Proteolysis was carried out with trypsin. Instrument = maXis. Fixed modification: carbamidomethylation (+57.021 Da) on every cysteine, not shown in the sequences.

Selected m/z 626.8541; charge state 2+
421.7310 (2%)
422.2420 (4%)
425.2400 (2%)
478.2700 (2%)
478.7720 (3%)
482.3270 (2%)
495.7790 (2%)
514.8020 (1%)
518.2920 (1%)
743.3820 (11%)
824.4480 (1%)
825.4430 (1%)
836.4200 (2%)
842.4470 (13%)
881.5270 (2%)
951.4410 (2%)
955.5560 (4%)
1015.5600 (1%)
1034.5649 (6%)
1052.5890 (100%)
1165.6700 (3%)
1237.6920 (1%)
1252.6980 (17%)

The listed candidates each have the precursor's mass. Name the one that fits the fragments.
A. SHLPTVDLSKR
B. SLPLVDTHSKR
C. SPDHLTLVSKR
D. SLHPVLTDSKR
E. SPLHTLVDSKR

Candidate B. b and y ions with a match: 2 for A, 6 for B, 1 for C, 2 for D and 2 for E.

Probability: 99%
Peaks accounted for:
- y7^2, 421.7310
- internal-PLVD, 425.2400
- y8^2, 478.2700
- y6, 743.3820
- y7-H2O, 824.4480
- y7, 842.4470
- y9-H2O, 1034.5649
- y9, 1052.5890
- y10, 1165.6700
- precursor, 1252.6980